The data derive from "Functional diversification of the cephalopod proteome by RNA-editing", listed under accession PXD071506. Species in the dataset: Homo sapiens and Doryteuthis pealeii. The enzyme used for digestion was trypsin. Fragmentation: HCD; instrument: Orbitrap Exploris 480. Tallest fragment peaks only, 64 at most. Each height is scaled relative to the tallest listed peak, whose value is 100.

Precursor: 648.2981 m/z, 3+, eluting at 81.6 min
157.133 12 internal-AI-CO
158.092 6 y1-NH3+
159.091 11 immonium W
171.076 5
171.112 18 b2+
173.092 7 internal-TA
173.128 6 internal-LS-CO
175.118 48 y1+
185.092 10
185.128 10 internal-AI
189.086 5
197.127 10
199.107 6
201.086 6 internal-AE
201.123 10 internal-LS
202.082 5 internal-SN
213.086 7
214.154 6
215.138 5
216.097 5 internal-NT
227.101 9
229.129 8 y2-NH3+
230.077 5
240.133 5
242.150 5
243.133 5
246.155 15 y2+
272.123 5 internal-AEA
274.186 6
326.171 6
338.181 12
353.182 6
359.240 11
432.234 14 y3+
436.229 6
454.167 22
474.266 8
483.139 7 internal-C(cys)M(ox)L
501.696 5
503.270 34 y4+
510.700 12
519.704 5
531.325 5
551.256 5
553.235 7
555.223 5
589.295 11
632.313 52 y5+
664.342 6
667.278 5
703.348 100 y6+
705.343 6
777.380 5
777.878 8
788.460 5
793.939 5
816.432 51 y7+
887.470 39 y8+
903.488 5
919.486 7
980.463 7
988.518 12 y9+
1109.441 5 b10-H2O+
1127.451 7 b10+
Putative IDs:
* AVC(cys)M(ox)LSNTTAIAEAWAR, fairly high
Precursor mass error: -1.1 ppm; Intensity explained: 64%; Backbone bonds with an ion: 10 of 16; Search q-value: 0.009; Observed mass: 1941.872 Da; Order not shown by the fragments: A1-V2, C3-T8